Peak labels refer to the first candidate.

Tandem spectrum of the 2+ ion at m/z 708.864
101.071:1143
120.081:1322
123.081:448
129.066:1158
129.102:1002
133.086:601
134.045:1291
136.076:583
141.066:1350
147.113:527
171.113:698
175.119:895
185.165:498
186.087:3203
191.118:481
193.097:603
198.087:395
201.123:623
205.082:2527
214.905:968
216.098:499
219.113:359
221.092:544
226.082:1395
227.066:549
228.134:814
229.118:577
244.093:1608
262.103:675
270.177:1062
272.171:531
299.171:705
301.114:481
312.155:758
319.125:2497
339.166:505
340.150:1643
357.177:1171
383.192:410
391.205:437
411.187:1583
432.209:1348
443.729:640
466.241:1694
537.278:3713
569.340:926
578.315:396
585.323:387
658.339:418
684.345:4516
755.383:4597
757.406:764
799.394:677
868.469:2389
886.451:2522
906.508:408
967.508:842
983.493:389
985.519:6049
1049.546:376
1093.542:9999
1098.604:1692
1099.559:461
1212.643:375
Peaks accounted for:
- y1, 134.05
- b2, 171.11
- internal-GGA, 186.09
- y2, 205.08
- internal-IGG, 228.13
- y3-H2O, 244.09
- y3, 262.10
- internal-IGGA, 299.17
- y4-H2O, 301.11
- y4, 319.13
- b4-H2O, 383.19
- y5, 432.21
- b8++, 443.73
- b11++, 578.32
- b6, 658.34
- b7, 757.41
- b8, 886.45
- b9-H2O, 967.51
- b9, 985.52
- b10, 1098.60
- b12, 1212.64
Rank 1: LGTEKEVEVIGGAD (confidence 0.99)
Chemical formula: C60H101N15O24
Share of listed intensity explained: 35%
Bond coverage: 9 of 13
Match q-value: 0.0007
From protein: Thymidine kinase, cytosolic (TK1, P04183)
Residues the ladder does not order: L1-G2, T3-E6

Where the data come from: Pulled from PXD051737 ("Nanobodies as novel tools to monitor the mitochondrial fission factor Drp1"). Taxonomy: Homo sapiens. Recorded for this sample: strain: U2OS; material: cell lysate pull-down (bound fraction); extract: nanotrap immunoprecipitation. The enzyme used for digestion was trypsin. The instrument was Q Exactive HF. Fragments with a clear isotope pattern were recalculated as singly charged ions.